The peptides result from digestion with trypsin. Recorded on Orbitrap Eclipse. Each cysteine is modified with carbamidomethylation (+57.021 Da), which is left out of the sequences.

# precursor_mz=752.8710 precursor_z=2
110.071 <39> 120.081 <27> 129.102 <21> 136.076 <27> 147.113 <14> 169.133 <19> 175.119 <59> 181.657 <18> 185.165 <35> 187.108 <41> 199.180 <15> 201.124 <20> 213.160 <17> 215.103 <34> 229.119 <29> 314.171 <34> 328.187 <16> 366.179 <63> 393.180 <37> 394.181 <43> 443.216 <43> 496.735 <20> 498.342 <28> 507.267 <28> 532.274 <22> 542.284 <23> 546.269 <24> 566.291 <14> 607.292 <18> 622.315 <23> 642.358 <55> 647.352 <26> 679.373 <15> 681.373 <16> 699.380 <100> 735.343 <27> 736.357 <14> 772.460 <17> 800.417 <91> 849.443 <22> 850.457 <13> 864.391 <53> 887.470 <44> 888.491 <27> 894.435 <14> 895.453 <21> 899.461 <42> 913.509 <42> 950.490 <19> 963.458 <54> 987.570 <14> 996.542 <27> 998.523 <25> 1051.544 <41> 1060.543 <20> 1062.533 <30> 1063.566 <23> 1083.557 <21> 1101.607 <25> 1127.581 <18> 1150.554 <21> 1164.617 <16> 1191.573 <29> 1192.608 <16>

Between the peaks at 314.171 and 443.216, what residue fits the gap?
Delta = 129.045; match: glutamate (E) (residue mass 129.043).

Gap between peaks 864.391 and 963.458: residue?
Delta = 99.067; match: valine (V) (residue mass 99.068).

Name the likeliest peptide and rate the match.
DVVEVVEQDVM(+15.99)AR
How sure: 99%

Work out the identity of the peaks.
175.119 = y1 | 607.292 = y5 | 735.343 = y6 | 864.391 = y7 | 963.458 = y8 | 1062.533 = y9 | 1191.573 = y10 | 215.103 = b2 | 314.171 = b3 | 443.216 = b4 | 542.284 = b5 | 899.461 = y8-CH4SO | 998.523 = y9-CH4SO | 187.108 = a2 | 328.187 = internal VVE

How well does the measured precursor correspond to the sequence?
Against the calculated m/z of 752.8692, the error is +2.3 ppm.

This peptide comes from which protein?
Probable transcriptional regulatory protein (Rv0078, O53623), residues 64 to 76.

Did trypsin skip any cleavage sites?
No, none.